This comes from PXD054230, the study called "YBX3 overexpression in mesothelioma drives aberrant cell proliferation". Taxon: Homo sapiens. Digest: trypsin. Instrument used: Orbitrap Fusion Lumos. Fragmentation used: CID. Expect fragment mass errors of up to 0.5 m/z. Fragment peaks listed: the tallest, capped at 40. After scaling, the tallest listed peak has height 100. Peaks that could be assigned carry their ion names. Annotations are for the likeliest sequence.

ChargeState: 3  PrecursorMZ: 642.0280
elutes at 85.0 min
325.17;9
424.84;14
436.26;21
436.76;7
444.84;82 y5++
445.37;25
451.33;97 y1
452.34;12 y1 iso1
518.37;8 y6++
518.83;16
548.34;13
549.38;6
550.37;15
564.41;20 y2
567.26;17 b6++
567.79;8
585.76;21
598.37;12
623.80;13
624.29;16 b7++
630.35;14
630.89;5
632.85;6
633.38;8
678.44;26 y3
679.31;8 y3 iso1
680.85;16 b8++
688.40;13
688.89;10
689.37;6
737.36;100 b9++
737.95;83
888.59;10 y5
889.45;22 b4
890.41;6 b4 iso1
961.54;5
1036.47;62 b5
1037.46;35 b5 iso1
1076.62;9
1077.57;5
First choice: [+304.2071]-YYEEFPINLK[+304.2071] [99%]
PTMs: a TMTpro tag on the N-terminus and a TMTpro tag on K10
Elemental formula: C80[13C]14H140N14[15N]4O24
Precursor error: -0.9 ppm
Share of listed intensity explained: 61%
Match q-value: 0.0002
From protein: N-acetylgalactosamine-6-sulfatase (GALNS, P34059)
Precursor neutral mass: 1923.062 Da
Residues the ladder does not order: Y1-E4